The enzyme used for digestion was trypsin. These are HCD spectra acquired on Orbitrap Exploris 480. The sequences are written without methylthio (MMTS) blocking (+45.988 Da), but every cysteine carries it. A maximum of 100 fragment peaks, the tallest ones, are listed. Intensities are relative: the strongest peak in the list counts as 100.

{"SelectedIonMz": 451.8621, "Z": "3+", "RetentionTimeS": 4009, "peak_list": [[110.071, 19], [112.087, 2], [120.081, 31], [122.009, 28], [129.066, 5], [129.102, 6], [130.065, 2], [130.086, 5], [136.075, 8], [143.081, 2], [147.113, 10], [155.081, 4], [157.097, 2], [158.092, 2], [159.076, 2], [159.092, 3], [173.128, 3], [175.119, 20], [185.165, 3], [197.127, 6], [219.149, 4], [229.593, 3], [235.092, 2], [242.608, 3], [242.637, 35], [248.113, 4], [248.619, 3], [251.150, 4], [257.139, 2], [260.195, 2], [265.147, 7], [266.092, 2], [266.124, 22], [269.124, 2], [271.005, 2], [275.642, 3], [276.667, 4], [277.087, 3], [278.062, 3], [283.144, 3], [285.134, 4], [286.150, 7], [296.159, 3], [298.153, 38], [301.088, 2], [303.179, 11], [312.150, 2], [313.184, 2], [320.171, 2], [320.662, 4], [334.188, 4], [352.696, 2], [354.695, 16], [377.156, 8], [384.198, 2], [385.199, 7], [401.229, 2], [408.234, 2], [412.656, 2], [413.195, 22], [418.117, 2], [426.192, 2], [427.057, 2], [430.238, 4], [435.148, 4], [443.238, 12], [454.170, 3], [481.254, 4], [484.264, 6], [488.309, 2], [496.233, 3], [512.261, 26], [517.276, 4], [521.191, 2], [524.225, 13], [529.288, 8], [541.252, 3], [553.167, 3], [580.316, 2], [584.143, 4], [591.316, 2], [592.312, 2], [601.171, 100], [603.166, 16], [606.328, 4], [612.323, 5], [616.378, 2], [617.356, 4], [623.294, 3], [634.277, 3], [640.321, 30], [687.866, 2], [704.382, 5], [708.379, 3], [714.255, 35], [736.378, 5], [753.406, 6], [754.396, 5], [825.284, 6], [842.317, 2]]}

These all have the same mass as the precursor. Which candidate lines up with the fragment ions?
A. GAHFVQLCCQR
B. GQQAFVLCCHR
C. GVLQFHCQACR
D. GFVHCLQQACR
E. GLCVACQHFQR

Answer A: GAHFVQLCCQR. b and y ion matches: 13 for A, 1 for B, 2 for C, 1 for D and 2 for E.

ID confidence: firm, 99%
Peak labels: {"175.119": "y(1) +R", "303.179": "y(2) +Q", "601.171": "y(4) +CC", "301.088": "y(4)++", "714.255": "y(5) +L", "842.317": "y(6) +Q", "129.066": "b(2) +GA", "266.124": "b(3) +H", "413.195": "b(4) +F", "512.261": "b(5) +V", "640.321": "b(6) +Q", "320.662": "b(6)++", "753.406": "b(7) +L", "158.092": "y(1)-NH3", "286.150": "y(2)-NH3", "435.148": "y(3)-NH3", "584.143": "y(4)-NH3", "825.284": "y(6)-NH3", "248.113": "b(3)-H2O", "623.294": "b(6)-NH3", "312.150": "b(6)-NH3++", "736.378": "b(7)-NH3", "385.199": "a(4)", "484.264": "a(5)", "612.323": "a(6)", "257.139": "internal-HF-CO", "278.062": "internal-CQ", "285.134": "internal-HF", "427.057": "internal-CCQ", "110.071": "immonium H", "112.087": "immonium R-NH3", "120.081": "immonium F"}